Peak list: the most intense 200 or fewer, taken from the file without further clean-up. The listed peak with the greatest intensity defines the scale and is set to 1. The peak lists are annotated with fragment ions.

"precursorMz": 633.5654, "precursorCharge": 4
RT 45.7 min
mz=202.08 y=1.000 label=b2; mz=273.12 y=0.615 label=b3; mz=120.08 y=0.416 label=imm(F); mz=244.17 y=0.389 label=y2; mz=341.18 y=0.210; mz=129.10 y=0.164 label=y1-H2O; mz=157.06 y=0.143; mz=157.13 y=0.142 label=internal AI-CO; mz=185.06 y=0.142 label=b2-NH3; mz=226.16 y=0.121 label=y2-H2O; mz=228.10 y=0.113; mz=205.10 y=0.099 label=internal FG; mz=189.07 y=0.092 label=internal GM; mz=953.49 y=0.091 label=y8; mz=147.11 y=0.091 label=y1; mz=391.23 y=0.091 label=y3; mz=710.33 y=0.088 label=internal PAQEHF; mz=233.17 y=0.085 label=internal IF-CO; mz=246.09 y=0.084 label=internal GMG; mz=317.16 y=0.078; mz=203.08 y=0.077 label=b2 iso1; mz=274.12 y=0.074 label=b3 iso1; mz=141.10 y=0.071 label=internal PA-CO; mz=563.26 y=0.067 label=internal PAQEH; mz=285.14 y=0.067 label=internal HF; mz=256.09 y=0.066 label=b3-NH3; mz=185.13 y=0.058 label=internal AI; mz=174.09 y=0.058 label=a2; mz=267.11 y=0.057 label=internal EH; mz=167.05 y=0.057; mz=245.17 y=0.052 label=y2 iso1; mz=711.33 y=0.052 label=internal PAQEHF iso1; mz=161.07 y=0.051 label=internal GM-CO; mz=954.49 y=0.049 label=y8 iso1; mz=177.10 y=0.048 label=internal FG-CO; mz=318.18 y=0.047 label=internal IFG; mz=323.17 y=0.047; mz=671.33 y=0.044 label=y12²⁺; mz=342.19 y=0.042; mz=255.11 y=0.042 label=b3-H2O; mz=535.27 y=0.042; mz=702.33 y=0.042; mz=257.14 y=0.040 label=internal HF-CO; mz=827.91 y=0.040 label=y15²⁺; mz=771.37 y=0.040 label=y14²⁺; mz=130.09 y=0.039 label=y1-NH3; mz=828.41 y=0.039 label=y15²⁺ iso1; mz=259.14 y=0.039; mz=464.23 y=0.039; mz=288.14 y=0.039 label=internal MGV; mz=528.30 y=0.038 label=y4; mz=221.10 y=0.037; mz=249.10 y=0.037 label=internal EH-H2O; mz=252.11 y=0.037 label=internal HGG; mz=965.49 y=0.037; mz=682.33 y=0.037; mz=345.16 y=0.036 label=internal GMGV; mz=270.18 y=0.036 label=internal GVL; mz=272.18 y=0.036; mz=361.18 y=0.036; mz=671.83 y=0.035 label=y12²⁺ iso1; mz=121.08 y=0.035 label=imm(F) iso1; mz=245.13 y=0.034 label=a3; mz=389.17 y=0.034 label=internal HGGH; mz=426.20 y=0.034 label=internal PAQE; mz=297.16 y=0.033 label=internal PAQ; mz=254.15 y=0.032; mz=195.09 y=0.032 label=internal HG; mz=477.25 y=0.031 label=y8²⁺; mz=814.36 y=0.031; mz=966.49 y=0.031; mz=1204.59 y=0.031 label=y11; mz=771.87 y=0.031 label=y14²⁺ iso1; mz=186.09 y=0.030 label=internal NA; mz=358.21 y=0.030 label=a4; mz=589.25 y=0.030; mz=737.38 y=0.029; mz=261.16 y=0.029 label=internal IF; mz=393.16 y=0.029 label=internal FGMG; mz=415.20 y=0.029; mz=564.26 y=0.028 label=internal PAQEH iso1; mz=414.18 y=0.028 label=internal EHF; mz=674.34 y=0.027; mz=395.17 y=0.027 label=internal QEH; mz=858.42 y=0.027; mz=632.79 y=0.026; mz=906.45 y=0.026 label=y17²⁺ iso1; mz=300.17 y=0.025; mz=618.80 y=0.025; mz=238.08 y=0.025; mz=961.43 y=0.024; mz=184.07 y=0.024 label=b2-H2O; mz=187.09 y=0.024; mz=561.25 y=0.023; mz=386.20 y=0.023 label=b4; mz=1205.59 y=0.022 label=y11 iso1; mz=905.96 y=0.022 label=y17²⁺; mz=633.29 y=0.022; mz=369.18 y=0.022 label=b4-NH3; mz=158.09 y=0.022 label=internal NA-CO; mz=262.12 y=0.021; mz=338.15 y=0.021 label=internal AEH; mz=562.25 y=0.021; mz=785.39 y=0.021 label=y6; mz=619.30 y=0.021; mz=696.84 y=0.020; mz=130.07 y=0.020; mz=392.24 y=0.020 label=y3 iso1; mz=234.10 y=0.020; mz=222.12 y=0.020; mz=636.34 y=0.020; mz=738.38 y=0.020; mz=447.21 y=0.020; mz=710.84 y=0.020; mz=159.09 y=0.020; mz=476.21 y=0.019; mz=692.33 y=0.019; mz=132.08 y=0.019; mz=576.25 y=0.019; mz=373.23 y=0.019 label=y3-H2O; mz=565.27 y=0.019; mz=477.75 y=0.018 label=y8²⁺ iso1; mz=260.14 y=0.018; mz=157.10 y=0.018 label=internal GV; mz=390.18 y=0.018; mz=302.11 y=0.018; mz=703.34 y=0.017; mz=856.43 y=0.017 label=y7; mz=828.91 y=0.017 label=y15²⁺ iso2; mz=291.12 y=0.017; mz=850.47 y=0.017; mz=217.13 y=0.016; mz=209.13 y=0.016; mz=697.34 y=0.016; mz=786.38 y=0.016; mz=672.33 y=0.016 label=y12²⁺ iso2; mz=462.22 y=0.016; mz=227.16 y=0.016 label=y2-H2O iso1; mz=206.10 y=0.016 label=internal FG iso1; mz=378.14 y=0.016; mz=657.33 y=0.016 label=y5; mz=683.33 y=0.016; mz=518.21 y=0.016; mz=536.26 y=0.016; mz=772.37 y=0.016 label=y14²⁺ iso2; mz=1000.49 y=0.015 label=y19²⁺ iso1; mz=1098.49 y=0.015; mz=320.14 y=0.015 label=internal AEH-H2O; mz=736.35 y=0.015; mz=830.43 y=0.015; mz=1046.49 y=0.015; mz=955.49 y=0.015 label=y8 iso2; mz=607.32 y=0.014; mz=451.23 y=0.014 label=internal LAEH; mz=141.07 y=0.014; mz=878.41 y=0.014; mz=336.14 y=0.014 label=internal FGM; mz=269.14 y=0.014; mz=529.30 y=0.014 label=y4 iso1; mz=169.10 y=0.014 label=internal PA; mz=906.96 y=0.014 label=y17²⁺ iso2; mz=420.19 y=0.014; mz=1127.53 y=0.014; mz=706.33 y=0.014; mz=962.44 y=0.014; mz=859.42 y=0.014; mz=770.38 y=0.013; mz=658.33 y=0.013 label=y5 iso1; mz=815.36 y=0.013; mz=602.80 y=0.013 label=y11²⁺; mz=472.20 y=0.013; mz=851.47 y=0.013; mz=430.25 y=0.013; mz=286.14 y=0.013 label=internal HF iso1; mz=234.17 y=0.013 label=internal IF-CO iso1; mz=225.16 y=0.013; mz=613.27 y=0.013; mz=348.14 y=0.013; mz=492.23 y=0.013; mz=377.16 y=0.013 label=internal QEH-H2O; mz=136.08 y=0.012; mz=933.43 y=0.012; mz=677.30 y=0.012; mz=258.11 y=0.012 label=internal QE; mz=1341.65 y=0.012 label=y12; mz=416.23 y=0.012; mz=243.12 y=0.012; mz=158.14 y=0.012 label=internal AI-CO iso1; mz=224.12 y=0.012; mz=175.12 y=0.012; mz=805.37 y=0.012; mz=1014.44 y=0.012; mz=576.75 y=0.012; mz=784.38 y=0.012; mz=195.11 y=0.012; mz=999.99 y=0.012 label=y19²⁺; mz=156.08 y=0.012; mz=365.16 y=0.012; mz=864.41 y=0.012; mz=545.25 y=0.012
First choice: SNAIFGMGVLAEHGGHPAQEHFPK
Certainty: very strong, 99%
Elemental formula: C113H167N33O32S | Precursor error: +5.9 ppm | Intensity explained: 71% | Bond coverage: 17 of 23 | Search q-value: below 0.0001 | Source protein: Importin-4 (IPO4, Q8TEX9) | Taxon: Homo sapiens | Measured neutral mass: 2530.232 Da | Residues whose order the peaks leave open: S1-N2, G6-M7, G8-V9, A11-E12, G14-H16

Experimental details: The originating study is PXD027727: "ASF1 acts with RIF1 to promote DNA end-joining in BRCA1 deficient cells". The sample is from Homo sapiens. Sample conditions: strain: HEK293T; material: cells; genotype: overexpression of SFB-tagged ASF1A; treatment: bait: SFB-ASF1A; extract: tandem affinity purification. Digestion enzyme: trypsin. Tandem mass spectra were obtained on Q Exactive HF by means of HCD fragmentation.